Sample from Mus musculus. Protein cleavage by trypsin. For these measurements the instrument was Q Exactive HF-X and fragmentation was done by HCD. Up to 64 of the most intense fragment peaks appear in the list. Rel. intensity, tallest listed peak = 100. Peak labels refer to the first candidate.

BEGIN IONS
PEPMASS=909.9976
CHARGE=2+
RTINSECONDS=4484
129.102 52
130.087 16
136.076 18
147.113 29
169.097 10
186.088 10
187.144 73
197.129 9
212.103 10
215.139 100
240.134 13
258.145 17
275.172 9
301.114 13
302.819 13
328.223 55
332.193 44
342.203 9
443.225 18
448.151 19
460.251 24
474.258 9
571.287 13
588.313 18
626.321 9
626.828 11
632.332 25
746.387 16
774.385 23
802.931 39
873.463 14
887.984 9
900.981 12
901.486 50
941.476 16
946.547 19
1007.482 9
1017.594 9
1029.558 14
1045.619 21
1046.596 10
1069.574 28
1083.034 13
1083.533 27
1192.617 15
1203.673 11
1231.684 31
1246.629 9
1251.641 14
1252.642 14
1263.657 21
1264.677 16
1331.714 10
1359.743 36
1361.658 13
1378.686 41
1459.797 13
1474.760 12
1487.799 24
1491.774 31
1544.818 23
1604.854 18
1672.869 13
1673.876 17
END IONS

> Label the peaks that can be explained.
y1	147.11
y2	275.17
y3	332.19
y4	460.25
y5	588.31
y6	774.39
y7	873.46
y8	1029.56
y9	1192.62
y10	1263.66
y10²⁺	632.33
y11	1378.69
y12	1491.77
y12²⁺	746.39
y13	1604.85
y13²⁺	802.93
b2	215.14
b3	328.22
b10	1231.68
b11	1359.74
b12	1487.80
b13	1544.82
b14	1672.87
y1-H2O	129.10
y1-NH3	130.09
y2-NH3	258.15
y4-NH3	443.23
y5-NH3	571.29
y10-NH3	1246.63
y11-NH3	1361.66
b2-H2O	197.13
a2	187.14
a12	1459.80
prec-NH3²⁺	901.49
internal-QG	186.09
internal-LLD	342.20
immonium Y	136.08
b14+i	1673.88

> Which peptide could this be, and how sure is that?
#1 TLLLDAYRVWQQGQK: secure

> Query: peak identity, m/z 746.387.
For m/z 746.387, the assignment is y12²⁺: the last 12 residues (LDAYRVWQQGQK), charge 2+.

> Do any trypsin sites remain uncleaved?
The missed-cleavage count is 1, with no cut after R8.

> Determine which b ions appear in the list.
b2, b3, b10, b11, b12, b13 and b14.